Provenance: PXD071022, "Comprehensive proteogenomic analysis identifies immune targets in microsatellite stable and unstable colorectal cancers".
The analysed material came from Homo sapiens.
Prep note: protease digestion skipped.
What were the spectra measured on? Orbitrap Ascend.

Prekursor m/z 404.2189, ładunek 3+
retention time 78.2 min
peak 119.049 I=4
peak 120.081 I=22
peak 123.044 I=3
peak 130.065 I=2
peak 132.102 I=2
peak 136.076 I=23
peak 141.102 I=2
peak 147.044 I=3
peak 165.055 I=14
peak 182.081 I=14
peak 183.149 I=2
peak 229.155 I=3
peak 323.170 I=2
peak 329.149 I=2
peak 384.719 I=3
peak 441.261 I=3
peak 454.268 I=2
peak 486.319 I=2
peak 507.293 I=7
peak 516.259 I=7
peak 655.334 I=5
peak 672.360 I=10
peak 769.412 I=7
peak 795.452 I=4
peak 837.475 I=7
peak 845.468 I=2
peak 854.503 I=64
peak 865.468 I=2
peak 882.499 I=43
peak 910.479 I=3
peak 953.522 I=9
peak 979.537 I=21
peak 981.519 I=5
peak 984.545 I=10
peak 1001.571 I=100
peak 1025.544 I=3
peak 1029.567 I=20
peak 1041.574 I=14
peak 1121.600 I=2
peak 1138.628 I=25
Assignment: RLMDRPIFY
Conf.: confident
Chemical formula: C56H87N15O13S | Calculated monoisotopic mass: 1209.6328 Da | Precursor error: +1.7 ppm | Intensity explained: 67% | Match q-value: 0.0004 | Protein: N-acetylgalactosamine-6-sulfatase (GALNS, P34059)
Matched peaks: imm. F at 120.08, imm. Y at 136.08, y(1) at 182.08, y(2) at 329.15, b(4) at 516.26, b(5)-17 at 655.33, b(5) at 672.36, b(6) at 769.41, a(7) at 854.50, b(7)-17 at 865.47, b(7) at 882.50, a(8) at 1001.57, b(8) at 1029.57